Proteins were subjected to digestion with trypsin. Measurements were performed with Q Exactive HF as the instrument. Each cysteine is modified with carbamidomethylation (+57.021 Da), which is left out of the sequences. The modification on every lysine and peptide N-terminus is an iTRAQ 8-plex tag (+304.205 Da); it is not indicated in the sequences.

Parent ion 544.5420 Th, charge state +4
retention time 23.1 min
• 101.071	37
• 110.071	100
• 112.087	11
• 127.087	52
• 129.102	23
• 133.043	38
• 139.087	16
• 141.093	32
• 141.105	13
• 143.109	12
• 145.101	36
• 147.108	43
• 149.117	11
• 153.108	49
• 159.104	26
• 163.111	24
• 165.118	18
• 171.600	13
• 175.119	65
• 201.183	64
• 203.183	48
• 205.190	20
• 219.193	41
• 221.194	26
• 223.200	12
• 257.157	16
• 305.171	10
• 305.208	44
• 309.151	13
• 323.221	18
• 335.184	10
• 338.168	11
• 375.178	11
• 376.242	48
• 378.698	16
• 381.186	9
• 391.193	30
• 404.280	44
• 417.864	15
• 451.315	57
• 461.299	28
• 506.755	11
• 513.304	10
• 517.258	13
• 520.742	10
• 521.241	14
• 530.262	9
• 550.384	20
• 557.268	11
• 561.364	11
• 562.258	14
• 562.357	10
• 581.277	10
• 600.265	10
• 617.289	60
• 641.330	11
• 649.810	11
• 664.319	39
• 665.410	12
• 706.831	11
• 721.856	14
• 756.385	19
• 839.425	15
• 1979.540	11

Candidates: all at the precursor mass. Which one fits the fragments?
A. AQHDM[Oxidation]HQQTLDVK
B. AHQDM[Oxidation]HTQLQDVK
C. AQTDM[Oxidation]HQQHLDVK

B, peptide AHQDM[Oxidation]HTQLQDVK. In terms of matched b and y ions, the counts are 6 for A, 9 for B and 3 for C.

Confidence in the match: 99%
Annotated peaks:
101.071: imm(Q)
110.071: imm(H)
257.157: b2 2+
305.208: intact tag
376.242: b1
378.698: b4 2+
381.186: b7 3+
451.315: y1
513.304: b2
520.742: b6 2+
550.384: y2
562.258: b7-H2O 2+
665.410: y3
756.385: b4
839.425: b5-CH4SO